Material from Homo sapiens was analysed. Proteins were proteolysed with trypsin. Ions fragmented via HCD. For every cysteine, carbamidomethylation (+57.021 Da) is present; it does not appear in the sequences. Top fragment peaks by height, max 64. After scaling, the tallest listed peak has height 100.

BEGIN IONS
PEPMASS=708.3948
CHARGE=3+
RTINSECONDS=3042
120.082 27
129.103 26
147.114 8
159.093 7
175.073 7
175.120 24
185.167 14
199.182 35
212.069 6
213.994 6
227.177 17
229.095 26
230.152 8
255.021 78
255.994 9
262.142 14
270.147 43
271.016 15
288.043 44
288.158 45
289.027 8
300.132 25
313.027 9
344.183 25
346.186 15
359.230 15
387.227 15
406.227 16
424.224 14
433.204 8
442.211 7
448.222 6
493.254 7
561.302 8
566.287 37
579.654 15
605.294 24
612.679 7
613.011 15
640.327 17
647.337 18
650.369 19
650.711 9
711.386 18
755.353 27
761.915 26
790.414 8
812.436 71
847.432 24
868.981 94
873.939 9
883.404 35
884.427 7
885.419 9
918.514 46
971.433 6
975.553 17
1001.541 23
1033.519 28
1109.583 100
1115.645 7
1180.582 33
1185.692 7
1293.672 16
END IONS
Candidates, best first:
#1 SSLVITTKIFWGGKAETER (99%)
Calculated mass: 2122.1423 Da; Mass error: +9.6 ppm; Matched intensity: 46%; Protein match: Voltage-gated potassium channel subunit beta-2 (KCNAB2, Q13303); Neutral mass: 2122.163 Da; Order not shown by the fragments: G13-K14, A15-E18
Peak labels: y15^2+ 868.981, y14^2+ 812.436, y16^2+ 918.514, b3 288.158, b3-H2O 270.147, y10 1180.582, y9 1033.519, imm. F 120.082, y13^2+ 761.915, y5 605.294, y1 175.120, y8 847.432, y17^3+ 650.369, y12^2+ 711.386, y11^2+ 647.337, y11 1293.672, y16^3+ iso1 613.011, a4 359.230, b4 387.227, y8^2+ 424.224, y7 790.414, internal TK 230.152, b2 175.073, y16^3+ 612.679, imm. W 159.093